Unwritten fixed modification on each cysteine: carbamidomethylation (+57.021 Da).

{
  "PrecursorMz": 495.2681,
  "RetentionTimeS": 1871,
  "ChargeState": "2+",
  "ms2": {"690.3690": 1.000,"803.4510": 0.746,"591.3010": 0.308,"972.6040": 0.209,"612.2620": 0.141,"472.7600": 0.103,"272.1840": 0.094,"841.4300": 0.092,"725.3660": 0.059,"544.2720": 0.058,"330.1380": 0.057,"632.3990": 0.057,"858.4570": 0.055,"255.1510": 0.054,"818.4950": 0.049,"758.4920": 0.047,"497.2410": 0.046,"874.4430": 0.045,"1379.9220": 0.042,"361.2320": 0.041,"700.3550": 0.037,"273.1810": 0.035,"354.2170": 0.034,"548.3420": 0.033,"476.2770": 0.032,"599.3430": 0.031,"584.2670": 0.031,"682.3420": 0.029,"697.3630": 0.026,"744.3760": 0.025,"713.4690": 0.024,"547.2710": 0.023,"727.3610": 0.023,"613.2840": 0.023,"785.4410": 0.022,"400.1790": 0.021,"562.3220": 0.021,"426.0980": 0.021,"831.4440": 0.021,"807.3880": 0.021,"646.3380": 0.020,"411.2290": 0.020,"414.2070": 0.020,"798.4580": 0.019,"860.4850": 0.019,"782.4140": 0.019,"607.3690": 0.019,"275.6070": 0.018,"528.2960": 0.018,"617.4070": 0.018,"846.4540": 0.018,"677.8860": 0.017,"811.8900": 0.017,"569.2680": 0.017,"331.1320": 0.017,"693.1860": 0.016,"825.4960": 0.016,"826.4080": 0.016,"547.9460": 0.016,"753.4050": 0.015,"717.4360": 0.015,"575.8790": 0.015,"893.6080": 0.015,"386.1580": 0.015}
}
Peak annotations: {"476.2770": "y4", "591.3010": "y5", "690.3690": "y6", "803.4510": "y7", "785.4410": "y7-H2O"}
Putative peptide: WLVDDLTK
Est. probability: 0.95
Mods: none | Formula: C46H72N10O14 | Matched intensity: 50% | Bonds covered: 4 of 7 | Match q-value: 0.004 | Order taken from the database: D5-K8

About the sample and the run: Species of origin: Phytophthora nicotianae. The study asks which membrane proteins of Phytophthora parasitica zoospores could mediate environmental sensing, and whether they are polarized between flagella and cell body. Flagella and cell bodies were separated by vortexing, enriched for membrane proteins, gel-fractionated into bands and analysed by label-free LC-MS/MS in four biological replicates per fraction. The sample: material: zoospore flagella membrane fraction; time: zoospore stage; medium: V8 liquid medium, then 2% water agar for 7 days, zoospores released in water; extract: membrane-enriched (Mem-PER), SDS-PAGE gel band in-gel tryptic digest. The proteins were cleaved with trypsin. MS instrument: timsTOF Pro.